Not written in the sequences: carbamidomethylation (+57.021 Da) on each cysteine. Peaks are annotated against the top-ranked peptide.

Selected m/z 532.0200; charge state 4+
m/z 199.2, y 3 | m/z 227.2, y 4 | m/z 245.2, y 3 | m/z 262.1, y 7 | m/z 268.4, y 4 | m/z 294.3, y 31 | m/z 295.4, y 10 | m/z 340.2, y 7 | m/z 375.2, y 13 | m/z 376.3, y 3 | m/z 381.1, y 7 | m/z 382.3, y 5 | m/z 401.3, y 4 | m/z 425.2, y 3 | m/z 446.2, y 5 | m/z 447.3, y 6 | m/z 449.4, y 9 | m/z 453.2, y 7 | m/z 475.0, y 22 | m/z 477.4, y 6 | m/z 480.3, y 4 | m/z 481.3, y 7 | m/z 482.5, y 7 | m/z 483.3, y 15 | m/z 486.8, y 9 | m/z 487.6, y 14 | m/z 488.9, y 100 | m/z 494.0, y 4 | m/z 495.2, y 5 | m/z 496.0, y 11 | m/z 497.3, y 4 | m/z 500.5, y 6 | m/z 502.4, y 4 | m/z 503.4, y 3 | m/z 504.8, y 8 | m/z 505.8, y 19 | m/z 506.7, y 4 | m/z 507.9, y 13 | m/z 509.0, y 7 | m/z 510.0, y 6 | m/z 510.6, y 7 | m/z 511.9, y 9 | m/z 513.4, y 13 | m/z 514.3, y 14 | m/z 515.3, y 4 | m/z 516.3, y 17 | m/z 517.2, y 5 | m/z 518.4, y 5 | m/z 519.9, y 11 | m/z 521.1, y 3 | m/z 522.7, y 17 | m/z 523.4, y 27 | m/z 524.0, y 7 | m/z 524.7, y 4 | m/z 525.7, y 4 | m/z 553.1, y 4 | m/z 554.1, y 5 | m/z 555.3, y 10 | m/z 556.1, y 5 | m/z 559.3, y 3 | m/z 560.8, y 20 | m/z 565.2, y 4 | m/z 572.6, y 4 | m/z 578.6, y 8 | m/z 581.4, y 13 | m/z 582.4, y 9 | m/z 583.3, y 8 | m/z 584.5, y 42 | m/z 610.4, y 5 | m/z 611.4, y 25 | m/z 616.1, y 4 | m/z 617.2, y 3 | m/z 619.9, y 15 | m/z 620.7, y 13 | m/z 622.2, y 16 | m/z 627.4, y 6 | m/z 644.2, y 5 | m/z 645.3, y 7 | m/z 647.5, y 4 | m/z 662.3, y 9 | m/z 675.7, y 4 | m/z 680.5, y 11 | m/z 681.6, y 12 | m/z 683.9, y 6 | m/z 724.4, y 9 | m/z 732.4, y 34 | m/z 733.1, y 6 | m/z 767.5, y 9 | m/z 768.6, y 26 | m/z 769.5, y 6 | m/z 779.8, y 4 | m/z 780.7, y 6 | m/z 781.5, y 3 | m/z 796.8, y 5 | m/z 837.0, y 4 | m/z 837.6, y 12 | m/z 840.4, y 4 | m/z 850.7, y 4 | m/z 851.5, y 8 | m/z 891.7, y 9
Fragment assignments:
m/z 449.4: y8(2+)
m/z 505.8: y9(2+) +L
m/z 555.3: y10(2+) +V
m/z 619.9: y11(2+) +E
m/z 732.4: y13(2+) +PQ
m/z 488.9: y13(3+)
m/z 560.8: y15(3+) +SE
m/z 584.5: y16(3+) +A
m/z 622.2: y17(3+) +L
m/z 262.1: b2 +M[Oxidation]N
m/z 375.2: b3 +L
m/z 446.2: b4 +A
m/z 662.3: b6 +SE
m/z 768.6: b14(2+)
m/z 516.3: b5-NH3
m/z 376.3: b3 13C
m/z 517.2: b5-NH3 13C
Interpretation: M[Oxidation]NLASEPQEVLHIGSAHNR[Label:13C(6)] 99%
PTMs: oxidation on M1 and a heavy SILAC label on R19 | Theoretical neutral mass: 2124.0478 Da | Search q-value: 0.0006 | From protein: PDZ and LIM domain protein 1 (Pdlim1, O70400) | Location: 104-122 | Protein's organism: Mus musculus

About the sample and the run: The sample derives from Mus musculus. Experimental condition: strain: TtT/GF; material: cultured cells; silac mix: vehicle (light) and TGFβ (heavy); fraction: fraction 13. Proteolysis: trypsin. The measurements were made on LTQ Orbitrap. Low-resolution MS/MS; allow 0.5 m/z on fragment masses.